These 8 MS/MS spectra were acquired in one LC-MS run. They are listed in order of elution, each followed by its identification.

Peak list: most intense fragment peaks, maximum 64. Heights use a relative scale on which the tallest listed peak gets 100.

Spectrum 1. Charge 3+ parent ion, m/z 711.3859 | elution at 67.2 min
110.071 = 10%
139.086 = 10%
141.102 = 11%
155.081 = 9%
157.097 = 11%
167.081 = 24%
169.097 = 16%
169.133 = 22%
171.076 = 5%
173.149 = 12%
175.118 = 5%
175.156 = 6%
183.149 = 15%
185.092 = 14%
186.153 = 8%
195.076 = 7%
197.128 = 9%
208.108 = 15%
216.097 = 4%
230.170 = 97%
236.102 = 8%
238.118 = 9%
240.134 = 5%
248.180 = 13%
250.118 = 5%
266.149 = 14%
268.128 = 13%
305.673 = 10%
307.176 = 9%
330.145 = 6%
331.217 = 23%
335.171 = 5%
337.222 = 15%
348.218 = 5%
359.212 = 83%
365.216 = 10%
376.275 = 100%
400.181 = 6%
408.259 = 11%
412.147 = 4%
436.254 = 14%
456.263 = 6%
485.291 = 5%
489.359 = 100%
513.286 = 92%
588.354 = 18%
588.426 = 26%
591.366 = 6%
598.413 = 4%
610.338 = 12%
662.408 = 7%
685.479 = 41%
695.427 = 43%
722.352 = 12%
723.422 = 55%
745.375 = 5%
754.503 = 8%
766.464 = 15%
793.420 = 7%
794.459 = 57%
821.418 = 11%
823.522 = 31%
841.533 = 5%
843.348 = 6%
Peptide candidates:
  [TMT6plex]-EPGPIAPSTNSS[Phospho]PVLK[TMT6plex] (prob. 0.85)
  [TMT6plex]-EPGPIAPSTNS[Phospho]SPVLK[TMT6plex] (prob. 0.05)
Same sequence; the site is what is uncertain.
Precursor error: +1.3 ppm
Explained intensity: 73%
Taxon: Homo sapiens
Observed mass: 2131.136 Da
Residues whose order the peaks leave open: P7-S12
Matched peaks for the first candidate: y1+ = 376.275 | y2+ = 489.359 | y3+ = 588.426 | y4+ = 685.479 | b1+ = 359.212 | b2+ = 456.263 | b3+ = 513.286 | b4+ = 610.338 | b5+ = 723.422 | b6+ = 794.459 | y5-H3PO4+ = 754.503 | y6-H3PO4+ = 841.533 | a1+ = 331.217 | a3+ = 485.291 | a5+ = 695.427 | a6+ = 766.464 | AP-CO internal = 141.102 | PG internal = 155.081 | PS-CO internal = 157.097 | PS-H2O internal = 167.081 | AP internal = 169.097 | PV-CO internal = 169.133 | PS internal = 185.092 | PV internal = 197.128 | TN internal = 216.097 | PGPI internal = 365.216 | PSTN internal = 400.181 | PGPIA internal = 436.254 | tag ion = 230.170

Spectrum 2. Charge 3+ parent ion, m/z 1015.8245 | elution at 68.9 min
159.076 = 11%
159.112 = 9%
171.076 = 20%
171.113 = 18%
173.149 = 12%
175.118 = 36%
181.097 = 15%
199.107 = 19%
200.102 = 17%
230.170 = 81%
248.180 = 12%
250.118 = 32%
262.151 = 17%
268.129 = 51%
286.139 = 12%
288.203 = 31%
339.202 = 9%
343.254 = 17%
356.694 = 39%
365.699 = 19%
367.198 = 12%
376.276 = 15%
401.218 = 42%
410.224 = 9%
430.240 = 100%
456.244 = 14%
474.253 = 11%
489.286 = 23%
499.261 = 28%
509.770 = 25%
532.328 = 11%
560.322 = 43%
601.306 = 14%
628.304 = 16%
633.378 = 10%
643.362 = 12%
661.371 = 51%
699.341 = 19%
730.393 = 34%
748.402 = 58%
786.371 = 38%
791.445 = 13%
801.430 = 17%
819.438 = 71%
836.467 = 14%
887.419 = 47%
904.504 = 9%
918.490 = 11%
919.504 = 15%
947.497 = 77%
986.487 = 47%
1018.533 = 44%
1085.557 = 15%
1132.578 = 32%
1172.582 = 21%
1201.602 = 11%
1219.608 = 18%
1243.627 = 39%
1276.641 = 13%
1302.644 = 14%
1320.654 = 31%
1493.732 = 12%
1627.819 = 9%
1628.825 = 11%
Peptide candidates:
  [TMT6plex]-GTTATSAQANSTPTSVASVVTSAES[Phospho]PASR (prob. 0.99)
Precursor error: +0.5 ppm
Explained intensity: 77%
Taxon: Homo sapiens
Observed mass: 3044.452 Da
Residues whose order the peaks leave open: G1-T3, P13-S25, P26-A27
Matched peaks: y1+ = 175.118 | y2+ = 262.151 | y4+ = 430.240 | b3+ = 489.286 | b4+ = 560.322 | b5+ = 661.371 | b6+ = 748.402 | b7+ = 819.438 | b8+ = 947.497 | b9+ = 1018.533 | b10+ = 1132.578 | b11+ = 1219.608 | b12+ = 1320.654 | y5-H3PO4+ = 499.261 | y6-H3PO4+ = 628.304 | y7-H3PO4+ = 699.341 | y8-H3PO4+ = 786.371 | y9-H3PO4+ = 887.419 | y10-H3PO4+ = 986.487 | y11-H3PO4+ = 1085.557 | y12-H3PO4+ = 1172.582 | y13-H3PO4+ = 1243.627 | y17-H3PO4+ = 1627.819 | b5-H2O+ = 643.362 | b6-H2O+ = 730.393 | b7-H2O+ = 801.430 | b11-H2O+ = 1201.602 | b12-H2O+ = 1302.644 | a4+ = 532.328 | a5+ = 633.378 | a7+ = 791.445 | a8+ = 919.504 | SA internal = 159.076 | VA internal = 171.113 | TP-H2O internal = 181.097 | TP internal = 199.107 | AQ internal = 200.102 | STP-H2O internal = 268.129 | STP internal = 286.139 | PTSVA internal = 456.244 | tag ion = 230.170 | y17-H3PO4+ isotope = 1628.825

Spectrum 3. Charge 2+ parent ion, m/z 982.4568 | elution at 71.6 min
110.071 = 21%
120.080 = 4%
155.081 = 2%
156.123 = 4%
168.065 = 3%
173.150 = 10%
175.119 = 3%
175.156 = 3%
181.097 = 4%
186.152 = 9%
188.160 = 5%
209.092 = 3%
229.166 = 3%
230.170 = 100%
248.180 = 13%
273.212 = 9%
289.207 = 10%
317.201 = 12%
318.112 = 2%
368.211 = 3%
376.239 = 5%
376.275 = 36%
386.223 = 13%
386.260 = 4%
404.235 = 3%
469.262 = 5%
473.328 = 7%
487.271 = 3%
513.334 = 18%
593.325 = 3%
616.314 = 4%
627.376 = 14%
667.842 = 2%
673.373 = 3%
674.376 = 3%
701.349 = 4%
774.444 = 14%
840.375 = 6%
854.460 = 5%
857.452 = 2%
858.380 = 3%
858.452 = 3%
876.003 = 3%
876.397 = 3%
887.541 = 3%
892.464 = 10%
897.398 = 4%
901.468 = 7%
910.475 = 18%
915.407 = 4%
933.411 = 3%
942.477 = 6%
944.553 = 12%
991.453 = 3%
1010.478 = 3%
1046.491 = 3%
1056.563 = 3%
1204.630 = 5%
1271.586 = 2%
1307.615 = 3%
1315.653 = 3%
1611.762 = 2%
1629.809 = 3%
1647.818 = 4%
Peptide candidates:
  [TMT6plex]-SS[Phospho]M[Oxidation]EMEGIFNHK[TMT6plex] (prob. 0.95)
Precursor error: +0.2 ppm
Explained intensity: 55%
Taxon: Homo sapiens
Observed mass: 1962.899 Da
Residues whose order the peaks leave open: S2-E4, M5-E6, G7-I8
Matched peaks: y1+ = 376.275 | y2+ = 513.334 | y3+ = 627.376 | y4+ = 774.444 | y6+ = 944.553 | y8+ = 1204.630 | b1+ = 317.201 | y7-NH3+ = 1056.563 | y9-H2O+ = 1315.653 | b2-H3PO4+ = 386.223 | a1+ = 289.207 | MEG internal = 318.112 | immonium H = 110.071 | immonium F = 120.080 | tag ion = 230.170

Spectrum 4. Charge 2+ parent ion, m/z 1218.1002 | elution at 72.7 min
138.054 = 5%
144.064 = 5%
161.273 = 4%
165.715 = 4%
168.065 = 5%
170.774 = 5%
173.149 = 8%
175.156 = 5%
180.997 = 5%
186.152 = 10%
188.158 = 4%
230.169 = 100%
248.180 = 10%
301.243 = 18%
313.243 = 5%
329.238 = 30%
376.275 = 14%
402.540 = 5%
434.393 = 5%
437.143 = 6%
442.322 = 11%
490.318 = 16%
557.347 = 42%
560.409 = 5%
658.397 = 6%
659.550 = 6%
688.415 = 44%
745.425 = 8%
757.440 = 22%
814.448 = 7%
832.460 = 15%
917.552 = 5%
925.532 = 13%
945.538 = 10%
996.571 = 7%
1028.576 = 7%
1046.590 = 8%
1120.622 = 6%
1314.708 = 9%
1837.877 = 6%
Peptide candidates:
  [TMT6plex]-VLDTSSLTQS[Phospho]APAS[Phospho]PTNK[TMT6plex] (prob. 0.95)
Precursor error: +2.4 ppm
Explained intensity: 79%
Taxon: Homo sapiens
Observed mass: 2434.186 Da
Residues whose order the peaks leave open: Q9-S14, P15-T16
Matched peaks: y1+ = 376.275 | y2+ = 490.318 | y4+ = 688.415 | b1+ = 329.238 | b2+ = 442.322 | b3+ = 557.347 | b4+ = 658.397 | b5+ = 745.425 | b6+ = 832.460 | b7+ = 945.538 | b8+ = 1046.590 | y5-H3PO4+ = 757.440 | y7-H3PO4+ = 925.532 | y8-H3PO4+ = 996.571 | b6-H2O+ = 814.448 | b8-H2O+ = 1028.576 | b11-H3PO4+ = 1314.708 | a1+ = 301.243 | a7+ = 917.552 | AS[Phospho]PT internal = 437.143 | tag ion = 230.169

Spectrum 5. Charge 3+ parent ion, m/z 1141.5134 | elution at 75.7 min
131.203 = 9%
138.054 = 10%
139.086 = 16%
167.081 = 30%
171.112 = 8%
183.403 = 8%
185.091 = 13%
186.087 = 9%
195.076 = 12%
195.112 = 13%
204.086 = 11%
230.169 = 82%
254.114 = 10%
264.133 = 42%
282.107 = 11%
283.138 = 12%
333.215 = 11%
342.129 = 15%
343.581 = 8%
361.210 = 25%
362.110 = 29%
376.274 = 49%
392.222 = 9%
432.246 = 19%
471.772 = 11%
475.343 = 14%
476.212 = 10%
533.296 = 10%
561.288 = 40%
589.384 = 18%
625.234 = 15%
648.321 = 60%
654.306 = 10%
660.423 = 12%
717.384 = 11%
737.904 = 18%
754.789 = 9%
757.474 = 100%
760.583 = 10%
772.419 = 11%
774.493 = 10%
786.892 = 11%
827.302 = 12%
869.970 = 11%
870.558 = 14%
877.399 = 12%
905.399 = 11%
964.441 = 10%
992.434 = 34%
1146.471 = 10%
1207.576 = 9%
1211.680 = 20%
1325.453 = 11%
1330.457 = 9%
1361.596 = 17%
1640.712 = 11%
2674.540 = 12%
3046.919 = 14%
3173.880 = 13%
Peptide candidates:
  [TMT6plex]-MAESPC[Carbamidomethyl]SPSGQQPPS[Phospho]PPS[Phospho]PDELPANVK[TMT6plex] (prob. 0.85)
Precursor error: -5.7 ppm
Explained intensity: 65%
Taxon: Homo sapiens
Observed mass: 3421.518 Da
Residues whose order the peaks leave open: P5-C6, P8-Q11, Q12-S15, P16-S18, P19-E21
Matched peaks: y1+ = 376.274 | y2+ = 475.343 | y3+ = 589.384 | y4+ = 660.423 | y5+ = 757.474 | y6+ = 870.558 | y9+ = 1211.680 | y12++ = 786.892 | b1+ = 361.210 | b2+ = 432.246 | b3+ = 561.288 | b4+ = 648.321 | b6+ = 905.399 | b7+ = 992.434 | b11+ = 1361.596 | y12-H3PO4++ = 737.904 | a1+ = 333.215 | a3+ = 533.296 | a7+ = 964.441 | SP-H2O internal = 167.081 | SP internal = 185.091 | GQ internal = 186.087 | PP internal = 195.112 | PAN internal = 283.138 | PDE internal = 342.129 | PPS[Phospho] internal = 362.110 | tag ion = 230.169

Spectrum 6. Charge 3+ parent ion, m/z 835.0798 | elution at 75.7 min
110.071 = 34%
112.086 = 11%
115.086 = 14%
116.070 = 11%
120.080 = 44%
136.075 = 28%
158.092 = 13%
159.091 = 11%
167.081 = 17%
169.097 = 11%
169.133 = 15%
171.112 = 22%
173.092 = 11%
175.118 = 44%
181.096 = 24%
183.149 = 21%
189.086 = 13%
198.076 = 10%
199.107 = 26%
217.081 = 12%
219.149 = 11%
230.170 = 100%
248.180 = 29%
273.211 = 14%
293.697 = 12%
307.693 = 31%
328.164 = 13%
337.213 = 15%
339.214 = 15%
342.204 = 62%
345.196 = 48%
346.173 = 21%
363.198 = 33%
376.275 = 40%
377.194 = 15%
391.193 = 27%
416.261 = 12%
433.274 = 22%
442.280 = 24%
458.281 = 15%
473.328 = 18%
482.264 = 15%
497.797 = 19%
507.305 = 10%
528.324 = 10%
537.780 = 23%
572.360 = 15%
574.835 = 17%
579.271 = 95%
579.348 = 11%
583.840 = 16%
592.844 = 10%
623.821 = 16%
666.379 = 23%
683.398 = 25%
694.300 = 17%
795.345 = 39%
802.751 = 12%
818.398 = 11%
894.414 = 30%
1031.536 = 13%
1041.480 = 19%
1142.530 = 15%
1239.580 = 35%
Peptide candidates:
  [TMT6plex]-DLRS[Phospho]PLTATPTFVTDSESTR (prob. 0.99)
Precursor error: -1.2 ppm
Explained intensity: 62%
Taxon: Homo sapiens
Observed mass: 2502.218 Da
Residues whose order the peaks leave open: P5-T9, S16-E17, S18-T19
Matched peaks: y1+ = 175.118 | y3+ = 363.198 | y5+ = 579.271 | y6+ = 694.300 | y7+ = 795.345 | y8+ = 894.414 | y9+ = 1041.480 | y10+ = 1142.530 | y11+ = 1239.580 | b1+ = 345.196 | b2+ = 458.281 | b3++ = 307.693 | b4++ = 391.193 | y1-NH3+ = 158.092 | y3-NH3+ = 346.173 | b4-H3PO4+ = 683.398 | b4-H3PO4++ = 342.204 | b7-H3PO4++ = 497.797 | b7-H2O++ = 537.780 | b9-H3PO4++ = 583.840 | b9-H2O++ = 623.821 | TP-CO internal = 171.112 | TA internal = 173.092 | TP-H2O internal = 181.096 | ST internal = 189.086 | TP internal = 199.107 | TD internal = 217.081 | immonium R-NH3 = 112.086 | immonium F = 120.080 | tag ion = 230.170

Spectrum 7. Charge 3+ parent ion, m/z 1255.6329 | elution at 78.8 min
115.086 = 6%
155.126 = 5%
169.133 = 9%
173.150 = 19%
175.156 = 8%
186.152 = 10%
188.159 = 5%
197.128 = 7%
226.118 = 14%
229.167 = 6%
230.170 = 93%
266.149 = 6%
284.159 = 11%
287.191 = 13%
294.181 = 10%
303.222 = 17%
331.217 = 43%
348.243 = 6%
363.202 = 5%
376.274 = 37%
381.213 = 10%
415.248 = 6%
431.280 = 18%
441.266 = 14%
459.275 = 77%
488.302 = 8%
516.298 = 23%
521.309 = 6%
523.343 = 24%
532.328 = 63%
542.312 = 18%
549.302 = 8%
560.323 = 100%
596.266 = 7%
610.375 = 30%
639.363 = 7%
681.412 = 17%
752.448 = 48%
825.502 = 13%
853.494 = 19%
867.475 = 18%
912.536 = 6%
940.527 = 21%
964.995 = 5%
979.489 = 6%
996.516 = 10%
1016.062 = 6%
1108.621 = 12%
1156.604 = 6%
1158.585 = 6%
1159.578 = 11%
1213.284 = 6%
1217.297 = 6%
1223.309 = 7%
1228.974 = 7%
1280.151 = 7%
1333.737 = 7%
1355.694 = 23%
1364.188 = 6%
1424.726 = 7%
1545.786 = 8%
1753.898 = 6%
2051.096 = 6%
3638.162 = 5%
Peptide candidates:
  [TMT6plex]-TQTPPVSPAPQPTEERLPSS[Phospho]PVYEDAASFK[TMT6plex] (prob. 0.90)
  [TMT6plex]-TQTPPVSPAPQPTEERLPS[Phospho]SPVYEDAASFK[TMT6plex] (prob. 0.05)
Same sequence; the site is what is uncertain.
Precursor error: +0.4 ppm
Explained intensity: 81%
Taxon: Homo sapiens
Observed mass: 3763.877 Da
Residues whose order the peaks leave open: P4-V6, P8-A9, P10-Q11, P12-S20, P21-V22
Matched peaks for the first candidate: y1+ = 376.274 | y2+ = 523.343 | y3+ = 610.375 | y4+ = 681.412 | y5+ = 752.448 | y6+ = 867.475 | y7+ = 996.516 | y8+ = 1159.578 | y10+ = 1355.694 | b1+ = 331.217 | b2+ = 459.275 | b3+ = 560.323 | b6+ = 853.494 | b7+ = 940.527 | b9+ = 1108.621 | b11+ = 1333.737 | y7-NH3+ = 979.489 | y11-H3PO4+ = 1424.726 | y21-H3PO4++ = 1280.151 | y23-H3PO4++ = 1364.188 | b2-H2O+ = 441.266 | b3-H2O+ = 542.312 | b4-H2O+ = 639.363 | b16-NH3++ = 964.995 | b20-H3PO4++ = 1156.604 | a1+ = 303.222 | a2+ = 431.280 | a3+ = 532.328 | a6+ = 825.502 | a7+ = 912.536 | PV-CO internal = 169.133 | PV internal = 197.128 | PQ internal = 226.118 | PAP internal = 266.149 | PVS internal = 284.159 | PPV internal = 294.181 | PPVS internal = 381.213 | PPVSPA internal = 549.302 | tag ion = 230.170

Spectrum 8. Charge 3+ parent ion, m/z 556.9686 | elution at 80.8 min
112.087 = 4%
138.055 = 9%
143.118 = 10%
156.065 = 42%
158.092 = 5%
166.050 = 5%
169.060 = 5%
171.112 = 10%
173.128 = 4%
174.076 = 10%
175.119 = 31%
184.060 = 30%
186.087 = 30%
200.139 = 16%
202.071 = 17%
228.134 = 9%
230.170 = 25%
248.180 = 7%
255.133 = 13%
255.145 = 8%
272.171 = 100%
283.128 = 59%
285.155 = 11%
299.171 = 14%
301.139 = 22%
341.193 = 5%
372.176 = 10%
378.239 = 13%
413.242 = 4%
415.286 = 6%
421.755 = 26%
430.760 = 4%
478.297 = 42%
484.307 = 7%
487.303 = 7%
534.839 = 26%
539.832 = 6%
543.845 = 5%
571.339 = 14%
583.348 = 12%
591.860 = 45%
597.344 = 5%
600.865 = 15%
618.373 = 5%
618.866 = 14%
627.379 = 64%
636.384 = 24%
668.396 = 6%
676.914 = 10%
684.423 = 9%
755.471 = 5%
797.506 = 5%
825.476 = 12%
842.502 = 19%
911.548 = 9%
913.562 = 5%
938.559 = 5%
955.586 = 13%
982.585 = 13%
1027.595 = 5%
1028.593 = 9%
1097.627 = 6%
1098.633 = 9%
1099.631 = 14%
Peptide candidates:
  [TMT6plex]-SIGLELQFS[Phospho]IPR (prob. 0.90)
Precursor error: -0.7 ppm
Explained intensity: 24%
Taxon: Homo sapiens
Observed mass: 1667.884 Da
Residues whose order the peaks leave open: S1-G3, L4-L6, Q7-I10
Matched peaks: y1+ = 175.119 | y2+ = 272.171 | b3+ = 487.303 | b6+ = 842.502 | y1-NH3+ = 158.092 | y2-NH3+ = 255.145 | y7-H3PO4++ = 421.755 | b8-H2O+ = 1099.631 | IGLE internal = 413.242 | immonium R-NH3 = 112.087 | tag ion = 230.170

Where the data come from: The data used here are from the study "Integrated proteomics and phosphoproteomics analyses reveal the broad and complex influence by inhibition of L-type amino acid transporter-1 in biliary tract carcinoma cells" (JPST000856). In terms of species, the sample is from Homo sapiens. Experimental condition: strain: HuCCT1; material: biliary tract cancer cells; extract: IMAC phosphopeptide enrichment. Protein cleavage by trypsin. The instrument in this experiment was Q Exactive.